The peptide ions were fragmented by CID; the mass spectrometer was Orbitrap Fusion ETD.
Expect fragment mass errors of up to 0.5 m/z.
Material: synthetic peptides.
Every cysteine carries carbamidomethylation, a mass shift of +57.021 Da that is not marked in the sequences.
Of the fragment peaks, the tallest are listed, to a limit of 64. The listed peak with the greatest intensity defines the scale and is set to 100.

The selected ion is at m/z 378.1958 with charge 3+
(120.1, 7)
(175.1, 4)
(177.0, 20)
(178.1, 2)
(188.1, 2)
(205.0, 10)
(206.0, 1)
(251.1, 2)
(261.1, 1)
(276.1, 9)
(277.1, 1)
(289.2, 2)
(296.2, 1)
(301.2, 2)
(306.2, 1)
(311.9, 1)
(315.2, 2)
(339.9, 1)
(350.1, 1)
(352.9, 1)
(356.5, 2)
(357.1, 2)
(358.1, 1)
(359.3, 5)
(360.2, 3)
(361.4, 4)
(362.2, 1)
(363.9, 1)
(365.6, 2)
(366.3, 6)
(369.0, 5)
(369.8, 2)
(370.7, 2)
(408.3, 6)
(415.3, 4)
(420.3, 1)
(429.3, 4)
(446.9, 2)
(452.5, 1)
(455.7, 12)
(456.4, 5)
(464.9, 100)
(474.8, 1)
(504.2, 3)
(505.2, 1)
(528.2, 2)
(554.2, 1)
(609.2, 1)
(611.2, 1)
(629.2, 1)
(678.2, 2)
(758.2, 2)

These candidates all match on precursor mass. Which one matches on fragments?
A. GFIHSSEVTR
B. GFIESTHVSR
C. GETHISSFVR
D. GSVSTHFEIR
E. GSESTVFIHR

The answer is A, GFIHSSEVTR. Matched fragment ions of the b and y series: 15 for A, 6 for B, 2 for C, 1 for D and 3 for E.

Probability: 99%
Peak labels: y(8)++ at 464.9 | a(2) at 177.0 | y(8)-H2O++ at 455.7 | b(2) at 205.0 | y(2) at 276.1 | Imm-F at 120.1 | y(7)++ at 408.3 | b(8)++ at 429.3 | y(1) at 175.1 | y(4) at 504.2 | b(6)++ at 315.2 | y(3)-H2O at 357.1 | b(7) at 758.2 | b(7)-H2O++ at 370.7 | y(6) at 678.2 | y(4) isotope at 505.2